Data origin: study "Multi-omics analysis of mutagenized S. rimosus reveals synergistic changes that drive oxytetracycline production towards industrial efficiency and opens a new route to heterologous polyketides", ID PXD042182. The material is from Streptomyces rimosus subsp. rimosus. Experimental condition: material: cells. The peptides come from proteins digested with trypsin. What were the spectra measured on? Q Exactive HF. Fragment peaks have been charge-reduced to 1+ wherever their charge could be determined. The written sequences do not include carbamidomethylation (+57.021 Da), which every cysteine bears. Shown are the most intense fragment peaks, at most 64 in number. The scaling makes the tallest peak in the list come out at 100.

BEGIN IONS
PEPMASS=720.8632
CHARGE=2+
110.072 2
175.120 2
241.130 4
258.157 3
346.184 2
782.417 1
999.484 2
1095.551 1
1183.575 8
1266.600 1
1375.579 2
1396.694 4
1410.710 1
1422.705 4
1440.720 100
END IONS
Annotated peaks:
- 175.120: y1 +R
- 346.184: y3 +GN
- 999.484: y10
- 1183.575: y12 +PS
- 258.157: b2 +TR
- 782.417: b8
- 1095.551: b11 +PSE
- 1266.600: b13 +GN
- 241.130: b2-NH3
- 1440.720: prec
Candidate sequences:
* TRPSPATAPSEGNR (0.90)
Modified residues: none
Formula: C58H97N21O22
Mass error: +0.1 ppm
Matched intensity: 90%
Bond coverage: 5 of 13
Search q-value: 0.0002
Precursor neutral mass: 1439.712 Da
Order taken from the database: T1-R2, P3-S4, P5-A8, P9-E11, G12-N13